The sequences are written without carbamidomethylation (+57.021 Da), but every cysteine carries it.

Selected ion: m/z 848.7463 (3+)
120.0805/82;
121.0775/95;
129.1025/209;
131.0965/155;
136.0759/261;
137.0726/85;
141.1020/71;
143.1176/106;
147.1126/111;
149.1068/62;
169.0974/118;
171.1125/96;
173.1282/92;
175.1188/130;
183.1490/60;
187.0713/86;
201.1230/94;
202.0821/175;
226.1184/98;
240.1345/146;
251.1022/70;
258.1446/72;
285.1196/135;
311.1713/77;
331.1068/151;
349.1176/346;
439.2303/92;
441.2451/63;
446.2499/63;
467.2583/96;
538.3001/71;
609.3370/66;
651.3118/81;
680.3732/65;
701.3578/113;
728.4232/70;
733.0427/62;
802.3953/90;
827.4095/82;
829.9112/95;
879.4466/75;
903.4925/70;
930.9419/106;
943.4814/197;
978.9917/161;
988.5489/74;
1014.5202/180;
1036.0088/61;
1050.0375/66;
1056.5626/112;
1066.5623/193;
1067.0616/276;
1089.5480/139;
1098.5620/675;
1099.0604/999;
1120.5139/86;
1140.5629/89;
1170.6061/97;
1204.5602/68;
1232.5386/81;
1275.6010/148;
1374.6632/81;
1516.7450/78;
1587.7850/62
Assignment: NSM(ox)PAAAGAVAAAAVADQM(ox)LGPKEDR [high, 99%]
Formula: C104H174N32O38S2
Calculated mass: 2543.2108 Da
Precursor error: +2.5 ppm
Matched intensity: 59%
Protein match: 6-phosphofructo-2-kinase/fructose-2,6-bisphosphatase (FKFBP, Q9MB58)
Location: 316-341
Taxon: Arabidopsis thaliana
Precursor neutral mass: 2543.217 Da
Order not shown by the fragments: N1-S2, G8-A9, Q18-L20, G21-D25
Matched peaks:
120.0805/82 = ?;
121.0775/95 = ?;
129.1025/209 = ?;
131.0965/155 = ?;
136.0759/261 = ?;
137.0726/85 = ?;
141.1020/71 = ?;
143.1176/106 = ?;
147.1126/111 = ?;
149.1068/62 = ?;
169.0974/118 = ?;
171.1125/96 = ?;
173.1282/92 = ?;
175.1188/130 = y1;
183.1490/60 = ?;
187.0713/86 = ?;
201.1230/94 = ?;
202.0821/175 = b2;
226.1184/98 = ?;
240.1345/146 = internal PAA;
251.1022/70 = ?;
258.1446/72 = ?;
285.1196/135 = b3-CH4SO;
311.1713/77 = internal PAAA;
331.1068/151 = b3-H2O;
349.1176/346 = b3;
439.2303/92 = internal PAAAGA;
441.2451/63 = ?;
446.2499/63 = ?;
467.2583/96 = ?;
538.3001/71 = ?;
609.3370/66 = ?;
651.3118/81 = ?;
680.3732/65 = ?;
701.3578/113 = y6;
728.4232/70 = ?;
733.0427/62 = ?;
802.3953/90 = ?;
827.4095/82 = prec-CH4SO^3;
829.9112/95 = y16^2;
879.4466/75 = y17^2;
903.4925/70 = ?;
930.9419/106 = ?;
943.4814/197 = y19^2;
978.9917/161 = y20^2;
988.5489/74 = ?;
1014.5202/180 = y21^2;
1036.0088/61 = ?;
1050.0375/66 = y22^2;
1056.5626/112 = ?;
1066.5623/193 = y23-CH4SO^2;
1067.0616/276 = y23-CH4SO^2 iso1;
1089.5480/139 = y9;
1098.5620/675 = y23^2;
1099.0604/999 = y23^2 iso1;
1120.5139/86 = ?;
1140.5629/89 = y10-CH4SO;
1170.6061/97 = ?;
1204.5602/68 = y10;
1232.5386/81 = ?;
1275.6010/148 = y11;
1374.6632/81 = y12;
1516.7450/78 = y14;
1587.7850/62 = y15

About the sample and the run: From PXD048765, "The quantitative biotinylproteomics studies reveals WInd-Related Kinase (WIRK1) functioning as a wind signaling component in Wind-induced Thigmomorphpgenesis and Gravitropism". Origin (species): Arabidopsis thaliana. Aerial tissue urea extraction, streptavidin enrichment of biotinylproteins, SDS-PAGE in-gel trypsin digestion, streptavidin enrichment of biotinylpeptides, C18 nanoLC, Orbitrap Fusion Lumos, HCD, data-dependent acquisition. Acquired on Orbitrap Fusion Lumos.